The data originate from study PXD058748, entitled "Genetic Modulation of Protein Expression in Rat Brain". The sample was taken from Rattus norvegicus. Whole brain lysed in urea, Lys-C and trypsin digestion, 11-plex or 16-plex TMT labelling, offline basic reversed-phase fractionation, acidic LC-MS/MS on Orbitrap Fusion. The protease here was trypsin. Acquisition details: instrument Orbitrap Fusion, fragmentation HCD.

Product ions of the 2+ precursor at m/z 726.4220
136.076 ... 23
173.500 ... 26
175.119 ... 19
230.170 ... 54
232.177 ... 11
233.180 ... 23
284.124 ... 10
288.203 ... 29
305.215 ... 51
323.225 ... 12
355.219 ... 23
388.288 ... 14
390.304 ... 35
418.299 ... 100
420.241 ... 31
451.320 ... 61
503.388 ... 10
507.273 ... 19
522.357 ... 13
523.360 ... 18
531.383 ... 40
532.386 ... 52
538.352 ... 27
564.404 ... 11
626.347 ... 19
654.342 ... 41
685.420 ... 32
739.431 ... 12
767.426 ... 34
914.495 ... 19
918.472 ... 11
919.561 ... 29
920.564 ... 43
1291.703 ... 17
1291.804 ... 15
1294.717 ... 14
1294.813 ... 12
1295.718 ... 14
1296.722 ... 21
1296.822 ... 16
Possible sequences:
1) (tmtpro)-DSFIFSK(tmtpro) | secure
Precursor mass error: -1.6 ppm
Explained intensity: 33%
Order not fixed by the main ion series: none
Annotated peaks: tag ion (305.215), b(1) (420.241), y(1) (451.320), b(2) (507.273), y(2) (538.352), a(3) (626.347), b(3) (654.342), y(3) (685.420), a(4) (739.431), b(4) (767.426), b(5) (914.495)